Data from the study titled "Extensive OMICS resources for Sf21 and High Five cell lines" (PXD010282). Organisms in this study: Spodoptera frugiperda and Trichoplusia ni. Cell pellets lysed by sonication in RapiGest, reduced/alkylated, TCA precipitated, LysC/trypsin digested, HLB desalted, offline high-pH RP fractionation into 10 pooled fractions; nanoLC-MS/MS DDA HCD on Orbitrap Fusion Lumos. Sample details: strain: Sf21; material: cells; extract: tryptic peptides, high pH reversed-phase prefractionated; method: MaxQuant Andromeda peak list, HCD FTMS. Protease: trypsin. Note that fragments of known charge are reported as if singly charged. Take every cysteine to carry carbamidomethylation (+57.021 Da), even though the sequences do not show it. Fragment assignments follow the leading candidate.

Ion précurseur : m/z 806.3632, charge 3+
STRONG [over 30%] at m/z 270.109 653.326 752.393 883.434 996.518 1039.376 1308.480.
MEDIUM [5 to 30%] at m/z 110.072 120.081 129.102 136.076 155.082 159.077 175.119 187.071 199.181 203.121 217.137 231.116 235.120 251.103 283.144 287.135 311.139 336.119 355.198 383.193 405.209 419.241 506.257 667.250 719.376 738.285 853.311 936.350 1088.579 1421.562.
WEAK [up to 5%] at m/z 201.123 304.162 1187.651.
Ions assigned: 175.119 y1 +R; 304.162 y2 +E; 405.209 y3 +T; 506.257 y4 +T; 653.326 y5 +F; 752.393 y6 +V; 883.434 y7 +M; 996.518 y8 +I; 187.071 b2 +GE; 738.285 b7; 853.311 b8 +D; 1039.376 b10 +GE; 1308.480 b13 +PGD; 1421.562 b14 +L; 287.135 y2-NH3; 159.077 a2; 155.082 int(PG); 203.121 int(MV-CO); 231.116 int(MV); 235.120 int(PH); 270.109 int(PGD); 383.193 int(PGDL); 667.250 int(PHMDGE); 110.072 H immonium; 120.081 F immonium
Putative peptide: GEGEPHMDGEPGDLIMVFTTER
Assignment confidence: 99%
Mods: none | Calculated mass: 2416.0675 Da | Share of listed intensity explained: 82% | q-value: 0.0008 | Observed mass: 2416.068 Da | Order not fixed by the main ion series: G1-E2, G3-M7, G9-E10, P11-D13